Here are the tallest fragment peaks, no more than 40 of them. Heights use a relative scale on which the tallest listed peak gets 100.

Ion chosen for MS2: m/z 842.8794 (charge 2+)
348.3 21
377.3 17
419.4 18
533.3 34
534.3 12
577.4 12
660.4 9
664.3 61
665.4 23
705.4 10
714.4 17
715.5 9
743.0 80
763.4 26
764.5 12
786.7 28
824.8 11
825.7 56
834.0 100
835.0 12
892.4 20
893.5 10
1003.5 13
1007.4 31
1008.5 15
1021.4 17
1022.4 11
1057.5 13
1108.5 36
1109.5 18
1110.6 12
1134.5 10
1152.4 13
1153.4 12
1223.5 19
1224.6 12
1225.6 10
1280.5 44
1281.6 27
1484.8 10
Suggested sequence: LSGFGDTN(deam)EVMNASNK
Confidence: probable
Lower-ranked matches: n/a
Modified residues: deamidation on N8 | Formula: C69H109N19O28S | Calculated monoisotopic mass: 1683.7410 Da | Intensity explained: 87% | Cleavages seen: 13 of 15 | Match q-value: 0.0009 | Precursor neutral mass: 1683.744 Da | Order not shown by the fragments: S14-K16
Assignments: 348.3 y3, 377.3 a4, 419.4 y4, 533.3 y5, 534.3 y5 M+1, 577.4 b6, 660.4 b7-H2O, 664.3 y6, 665.4 y6 M+1, 705.4 y13-H2O^2, 714.4 y13^2, 743.0 y14^2, 763.4 y7, 764.5 y7 M+1, 786.7 y15^2, 834.0 precursor-H2O^2, 892.4 y8, 893.5 y8 M+1, 1003.5 b10-H2O, 1007.4 y9, 1008.5 y9 M+1, 1021.4 b10, 1022.4 b10 M+1, 1108.5 y10, 1109.5 y10 M+1, 1134.5 b11-H2O, 1152.4 b11, 1153.4 b11 M+1, 1223.5 y11, 1224.6 y11 M+1, 1280.5 y12, 1281.6 y12 M+1, 1484.8 y14

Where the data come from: The study covers Bathymodiolus thermophilus and Bathymodiolus azoricus. Sample details: material: gill tissue. Digestion: trypsin. Fragments were measured at unit resolution, so match them within 0.5 m/z.